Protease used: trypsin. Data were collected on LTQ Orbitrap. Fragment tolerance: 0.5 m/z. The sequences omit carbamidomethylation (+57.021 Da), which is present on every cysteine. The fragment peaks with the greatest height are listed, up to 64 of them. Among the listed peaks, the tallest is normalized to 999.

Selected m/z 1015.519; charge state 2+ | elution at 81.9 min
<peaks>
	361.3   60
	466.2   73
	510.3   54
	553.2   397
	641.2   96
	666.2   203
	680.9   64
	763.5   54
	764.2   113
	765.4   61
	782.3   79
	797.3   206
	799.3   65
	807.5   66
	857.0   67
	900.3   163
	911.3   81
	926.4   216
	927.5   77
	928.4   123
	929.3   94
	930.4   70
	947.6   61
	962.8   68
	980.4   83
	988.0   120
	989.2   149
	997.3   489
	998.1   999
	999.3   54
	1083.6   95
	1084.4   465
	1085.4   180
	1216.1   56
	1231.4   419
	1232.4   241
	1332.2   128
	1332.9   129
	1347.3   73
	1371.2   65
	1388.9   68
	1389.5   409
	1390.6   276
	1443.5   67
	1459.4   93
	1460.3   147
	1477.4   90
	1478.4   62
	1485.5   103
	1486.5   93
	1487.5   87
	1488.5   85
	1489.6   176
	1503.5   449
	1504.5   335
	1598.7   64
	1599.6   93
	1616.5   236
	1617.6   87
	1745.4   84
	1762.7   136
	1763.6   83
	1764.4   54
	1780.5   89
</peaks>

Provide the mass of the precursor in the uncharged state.
The neutral mass is 2029.023 Da, from (m/z − 1.00728) × 2.

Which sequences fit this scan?
#1 VNSLLNGTFSAEMLSSEPK(+6): confident, 99%

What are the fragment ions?
mz,ion
466.2,y4
553.2,y5
666.2,y6
797.3,y7
926.4,y8
997.3,y9
1084.4,y10
1231.4,y11
1389.5,y13
1503.5,y14
641.2,b6
799.3,b8
1477.4,b14
980.4,y9-NH3
1485.5,y14-H2O
1598.7,y15-H2O
1599.6,y15-NH3
510.3,b5-NH3
782.3,b8-NH3
928.4,b9-H2O
1347.3,b13-NH3
1762.7,b17-H2O
927.5,y8 M+1
1085.4,y10 M+1
1232.4,y11 M+1
1390.6,y13 M+1
1478.4,b14 M+1
1504.5,y14 M+1
1763.6,b17-H2O M+1

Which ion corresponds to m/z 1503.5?
That peak, m/z 1503.5, is y14: the last 14 residues (NGTFSAEMLSSEPK), charge 1+.